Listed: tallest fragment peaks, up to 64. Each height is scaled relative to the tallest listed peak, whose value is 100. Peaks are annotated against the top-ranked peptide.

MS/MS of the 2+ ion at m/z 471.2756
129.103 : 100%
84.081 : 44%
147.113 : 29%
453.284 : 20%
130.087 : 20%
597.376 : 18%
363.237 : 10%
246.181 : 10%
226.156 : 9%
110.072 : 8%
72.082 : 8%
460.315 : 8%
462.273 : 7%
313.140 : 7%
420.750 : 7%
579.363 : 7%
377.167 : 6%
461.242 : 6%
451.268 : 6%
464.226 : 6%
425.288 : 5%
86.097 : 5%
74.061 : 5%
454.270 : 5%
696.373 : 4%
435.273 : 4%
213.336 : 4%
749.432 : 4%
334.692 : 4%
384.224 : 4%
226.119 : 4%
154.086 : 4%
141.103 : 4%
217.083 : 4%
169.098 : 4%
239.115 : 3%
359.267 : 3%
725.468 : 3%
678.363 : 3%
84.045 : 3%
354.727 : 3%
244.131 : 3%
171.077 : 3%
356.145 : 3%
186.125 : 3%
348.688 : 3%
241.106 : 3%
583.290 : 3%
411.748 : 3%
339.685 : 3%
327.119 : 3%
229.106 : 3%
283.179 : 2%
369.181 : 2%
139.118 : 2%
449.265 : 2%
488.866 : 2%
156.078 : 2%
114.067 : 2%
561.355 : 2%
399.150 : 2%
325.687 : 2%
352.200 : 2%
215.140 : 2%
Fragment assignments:
  129.103 y1-H2O
  84.081 immonium K-NH3
  147.113 y1
  130.087 y1-NH3
  597.376 y5
  363.237 y6++
  246.181 y2
  110.072 immonium H
  72.082 immonium V
  460.315 y4
  462.273 parent-H2O++
  420.750 y7++
  579.363 y5-H2O
  451.268 internal-HTLV
  464.226 b4-H2O
  86.097 immonium L/I
  74.061 a1
  696.373 b6
  217.083 b2
  359.267 y3
  725.468 y6
  678.363 b6-H2O
  354.727 y6-NH3++
  348.688 b6++
  583.290 b5
  411.748 y7-H2O++
  339.685 b6-H2O++
  352.200 internal-HTL
Candidate sequences:
#1 TDKHTLVK (prob. 99%)
Elemental formula: C41H72N12O13
Share of listed intensity explained: 69%
Backbone bonds with an ion: 7 of 7
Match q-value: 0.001
Residues whose order the peaks leave open: none

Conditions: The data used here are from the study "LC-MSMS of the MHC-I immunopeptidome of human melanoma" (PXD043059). The biological material was derived from Homo sapiens. Recorded for this sample: extract: MHC class I immunoprecipitated peptides. The peptides under study were measured in the absence of a protease digestion step. The measurements were made on orbitrap.